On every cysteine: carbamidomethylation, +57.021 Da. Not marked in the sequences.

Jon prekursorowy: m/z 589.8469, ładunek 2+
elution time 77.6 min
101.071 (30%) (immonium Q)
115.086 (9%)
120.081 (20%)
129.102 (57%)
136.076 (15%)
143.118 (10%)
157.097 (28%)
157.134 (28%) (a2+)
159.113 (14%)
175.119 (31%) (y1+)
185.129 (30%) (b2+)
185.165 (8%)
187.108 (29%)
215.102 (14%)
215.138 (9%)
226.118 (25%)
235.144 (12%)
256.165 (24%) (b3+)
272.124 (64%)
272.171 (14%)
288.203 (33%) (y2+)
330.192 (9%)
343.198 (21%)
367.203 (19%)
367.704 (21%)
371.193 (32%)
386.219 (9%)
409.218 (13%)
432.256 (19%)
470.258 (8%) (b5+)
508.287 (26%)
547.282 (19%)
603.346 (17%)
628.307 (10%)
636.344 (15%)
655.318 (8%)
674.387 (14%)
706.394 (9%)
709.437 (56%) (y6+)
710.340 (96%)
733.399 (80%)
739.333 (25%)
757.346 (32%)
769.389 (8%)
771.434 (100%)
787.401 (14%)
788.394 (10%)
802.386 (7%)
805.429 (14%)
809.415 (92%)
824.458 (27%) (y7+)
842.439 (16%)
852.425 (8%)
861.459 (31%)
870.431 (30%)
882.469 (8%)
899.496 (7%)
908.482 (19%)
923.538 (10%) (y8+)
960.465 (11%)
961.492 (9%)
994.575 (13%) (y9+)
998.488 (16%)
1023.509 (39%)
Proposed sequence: ALAVDPQPVLR [0.99]
Modifications: none | Chemical formula: C53H91N15O15 | Observed mass: 1177.679 Da | Residues whose order the peaks leave open: A1-L2, P6-V9
Likely interfering peptide: GVDVVYDSIGR/2 at m/z 590.31, with b2+ 157.10, b3+ 272.12, b4+ 371.19, y4+ 432.26, y5+ 547.28, y7+ 809.42, y8+ 908.48, y9+ 1023.51

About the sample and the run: Digestion protease: trypsin. Setup: Orbitrap Exploris 480, HCD.